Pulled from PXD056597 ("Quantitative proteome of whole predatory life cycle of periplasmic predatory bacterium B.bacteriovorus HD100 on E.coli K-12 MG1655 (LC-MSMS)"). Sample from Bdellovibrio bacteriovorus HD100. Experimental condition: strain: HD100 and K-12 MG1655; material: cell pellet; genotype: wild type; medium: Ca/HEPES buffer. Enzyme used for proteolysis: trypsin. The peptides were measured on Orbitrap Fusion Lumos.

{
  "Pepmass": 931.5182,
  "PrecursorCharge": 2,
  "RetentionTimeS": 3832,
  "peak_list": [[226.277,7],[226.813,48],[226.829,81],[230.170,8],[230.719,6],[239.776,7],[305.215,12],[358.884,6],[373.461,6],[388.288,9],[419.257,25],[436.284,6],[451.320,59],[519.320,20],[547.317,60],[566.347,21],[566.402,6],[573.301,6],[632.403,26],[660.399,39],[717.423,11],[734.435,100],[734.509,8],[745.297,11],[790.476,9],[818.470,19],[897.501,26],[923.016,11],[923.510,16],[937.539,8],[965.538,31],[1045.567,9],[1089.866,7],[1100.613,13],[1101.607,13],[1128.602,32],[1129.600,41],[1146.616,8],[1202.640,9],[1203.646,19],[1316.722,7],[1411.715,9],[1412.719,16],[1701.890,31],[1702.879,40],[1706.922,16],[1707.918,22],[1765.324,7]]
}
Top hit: (tmtpro)-NQIGTFYPADK(tmtpro)
Est. probability: 99%
Next best: none in contention
Modified residues: a TMTpro tag on the N-terminus and a TMTpro tag on K11
Formula: C73[13C]14H134N16[15N]4O24
Calculated mass: 1861.0231 Da
Error: -0.7 ppm
Intensity explained: 58%
Bond coverage: 9 of 10
From protein: 3-dehydroquinate synthetase (aroB, Q6MHP3)
Organism: Bdellovibrio bacteriovorus
Neutral mass: 1861.022 Da
Order not fixed by the main ion series: P8-A9
Fragment ions: 305.215 = intact tag, 419.257 = b1, 451.320 = y1, 519.320 = a2, 547.317 = b2, 566.347 = y2, 632.403 = a3, 660.399 = b3, 717.423 = b4, 734.435 = y4, 790.476 = a5, 818.470 = b5, 897.501 = y5, 937.539 = a6, 965.538 = b6, 1100.613 = a7, 1101.607 = a7 M+1, 1128.602 = b7, 1129.600 = b7 M+1, 1202.640 = y8, 1411.715 = b10